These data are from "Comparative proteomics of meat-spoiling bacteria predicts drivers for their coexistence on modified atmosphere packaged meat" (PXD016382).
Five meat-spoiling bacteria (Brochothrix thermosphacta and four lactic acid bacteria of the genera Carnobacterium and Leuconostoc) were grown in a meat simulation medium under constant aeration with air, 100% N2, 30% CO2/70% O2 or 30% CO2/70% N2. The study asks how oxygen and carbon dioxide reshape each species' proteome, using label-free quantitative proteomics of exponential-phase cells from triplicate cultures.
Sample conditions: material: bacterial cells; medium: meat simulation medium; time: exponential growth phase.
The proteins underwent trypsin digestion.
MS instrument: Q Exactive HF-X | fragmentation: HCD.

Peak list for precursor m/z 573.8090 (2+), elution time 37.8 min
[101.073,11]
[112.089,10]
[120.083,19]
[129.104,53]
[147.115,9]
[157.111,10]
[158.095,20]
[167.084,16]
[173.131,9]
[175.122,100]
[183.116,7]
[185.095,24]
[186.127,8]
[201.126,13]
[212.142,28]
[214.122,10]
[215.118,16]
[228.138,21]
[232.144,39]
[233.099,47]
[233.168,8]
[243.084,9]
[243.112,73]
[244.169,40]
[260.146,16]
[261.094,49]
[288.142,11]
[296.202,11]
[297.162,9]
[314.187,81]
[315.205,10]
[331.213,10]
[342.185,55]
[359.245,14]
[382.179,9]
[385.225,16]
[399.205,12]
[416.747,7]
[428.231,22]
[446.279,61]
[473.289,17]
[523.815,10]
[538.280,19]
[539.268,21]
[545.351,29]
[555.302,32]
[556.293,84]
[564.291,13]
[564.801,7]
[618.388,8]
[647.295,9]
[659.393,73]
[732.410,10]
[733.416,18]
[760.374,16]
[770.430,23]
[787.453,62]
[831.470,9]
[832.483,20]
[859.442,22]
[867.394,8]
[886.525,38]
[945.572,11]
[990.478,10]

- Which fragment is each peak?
  175.122 = y(1) +R | 359.245 = y(3) +AI | 446.279 = y(4) +S | 545.351 = y(5) +V | 659.393 = y(6) +N | 787.453 = y(7) +Q | 886.525 = y(8) +V | 261.094 = b(2) +EM | 157.111 = y(1)-H2O | 158.095 = y(1)-NH3 | 770.430 = y(7)-NH3 | 385.225 = y(7)-H2O^2+ | 243.084 = b(2)-H2O | 233.099 = a(2) | 564.801 = precursor-H2O^2+ | 101.073 = immonium Q | 112.089 = immonium R-NH3

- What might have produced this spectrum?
  EMVQNVSAIR
P(correct): 99%

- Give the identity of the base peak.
  The peak at m/z 175.122 comes from y(1), that is, the last residue (R), charge 1+.